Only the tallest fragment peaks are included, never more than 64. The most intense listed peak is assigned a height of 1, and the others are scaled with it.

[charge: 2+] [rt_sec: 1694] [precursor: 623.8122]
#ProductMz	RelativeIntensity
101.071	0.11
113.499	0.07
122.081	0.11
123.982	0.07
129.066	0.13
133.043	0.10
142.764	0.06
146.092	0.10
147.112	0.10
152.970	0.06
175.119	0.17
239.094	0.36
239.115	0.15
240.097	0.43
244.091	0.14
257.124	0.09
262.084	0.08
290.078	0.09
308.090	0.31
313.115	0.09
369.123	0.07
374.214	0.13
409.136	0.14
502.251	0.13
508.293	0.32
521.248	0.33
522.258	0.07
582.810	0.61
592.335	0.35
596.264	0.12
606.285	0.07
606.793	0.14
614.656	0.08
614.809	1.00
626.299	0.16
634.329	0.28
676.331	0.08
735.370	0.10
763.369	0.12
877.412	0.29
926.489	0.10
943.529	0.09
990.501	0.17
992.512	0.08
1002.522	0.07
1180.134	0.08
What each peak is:
mz,ion
101.071,a1
175.119,y1
239.115,b2-H2O
240.097,b2-NH3
244.091,internal NE
257.124,b2
374.214,y3
521.248,y4
596.264,b5-NH3
614.809,precursor-H2O²⁺
634.329,y5
763.369,y6
877.412,y7
990.501,y8
Leading candidate: QQLNEIM(+15.99)AQR
Certainty: secure, 99%
Mods: oxidation on M7
Chemical formula: C50H87N17O18S
Monoisotopic mass: 1245.6136 Da
Precursor mass error: -3.0 ppm
Explained intensity: 44%
Backbone bonds with an ion: 7 of 9
Residues whose order the peaks leave open: A8-Q9

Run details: The sample is from Synechocystis sp. PCC 6803 substr. GT-S. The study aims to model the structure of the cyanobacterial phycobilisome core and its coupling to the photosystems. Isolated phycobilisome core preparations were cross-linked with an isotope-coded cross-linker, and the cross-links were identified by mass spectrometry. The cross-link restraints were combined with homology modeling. Experimental condition: treatment: BS3 chemical cross-linking. Proteins were cut into peptides with trypsin. The instrument used was Q Exactive HF.